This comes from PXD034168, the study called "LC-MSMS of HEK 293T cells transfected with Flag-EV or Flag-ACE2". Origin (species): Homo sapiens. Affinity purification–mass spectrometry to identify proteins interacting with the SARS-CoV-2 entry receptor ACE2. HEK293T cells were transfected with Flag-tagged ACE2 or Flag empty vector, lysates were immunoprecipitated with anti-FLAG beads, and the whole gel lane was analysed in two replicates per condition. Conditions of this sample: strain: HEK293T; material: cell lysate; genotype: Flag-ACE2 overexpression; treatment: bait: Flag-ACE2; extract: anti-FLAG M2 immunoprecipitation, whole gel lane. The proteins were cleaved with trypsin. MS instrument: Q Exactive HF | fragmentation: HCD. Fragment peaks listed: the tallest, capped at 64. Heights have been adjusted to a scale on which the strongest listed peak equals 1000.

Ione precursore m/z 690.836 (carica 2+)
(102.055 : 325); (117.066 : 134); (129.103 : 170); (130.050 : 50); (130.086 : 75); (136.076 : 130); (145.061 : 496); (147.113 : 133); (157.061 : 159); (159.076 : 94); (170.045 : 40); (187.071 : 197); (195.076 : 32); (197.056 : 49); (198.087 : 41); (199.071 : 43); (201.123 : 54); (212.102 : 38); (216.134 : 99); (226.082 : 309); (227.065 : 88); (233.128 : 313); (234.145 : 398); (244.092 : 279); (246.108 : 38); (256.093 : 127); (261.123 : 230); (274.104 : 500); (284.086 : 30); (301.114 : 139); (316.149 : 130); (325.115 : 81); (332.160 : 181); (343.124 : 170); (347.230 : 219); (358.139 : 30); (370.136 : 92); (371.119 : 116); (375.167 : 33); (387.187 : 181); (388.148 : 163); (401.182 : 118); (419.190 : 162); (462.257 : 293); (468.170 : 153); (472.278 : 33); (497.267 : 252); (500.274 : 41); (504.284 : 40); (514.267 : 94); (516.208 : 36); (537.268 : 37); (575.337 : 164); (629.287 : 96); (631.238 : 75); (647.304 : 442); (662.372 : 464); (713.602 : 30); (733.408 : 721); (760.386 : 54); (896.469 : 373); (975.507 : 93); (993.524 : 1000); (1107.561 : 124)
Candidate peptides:
- SGENPYASIDISK, almost certain
Monoisotopic mass: 1379.6569 Da; Intensity explained: 87%; Backbone bonds with an ion: 11 of 12; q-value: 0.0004; Protein's organism: Homo sapiens; Measured neutral mass: 1379.657 Da
Peak labels:
mz,ion
147.113,y1
234.145,y2
347.230,y3
462.257,y4
575.337,y5
662.372,y6
733.408,y7
896.469,y8
993.524,y9
497.267,y9++
1107.561,y10
145.061,b2
274.104,b3
388.148,b4
129.103,y1-H2O
130.086,y1-NH3
216.134,y2-H2O
975.507,y9-H2O
256.093,b3-H2O
370.136,b4-H2O
371.119,b4-NH3
468.170,b5-NH3
631.238,b6-NH3
117.066,a2
246.108,a3
159.076,int(AS)
187.071,int(GE)
201.123,int(SI)
212.102,int(NP)
226.082,int(EN-H2O)
233.128,int(PY-CO)
244.092,int(EN)
261.123,int(PY)
301.114,int(GEN)
316.149,int(SID)
332.160,int(PYA)
375.167,int(NPY)
387.187,int(ASID)
419.190,int(PYAS)
647.304,int(PYASID)
102.055,E immonium
136.076,Y immonium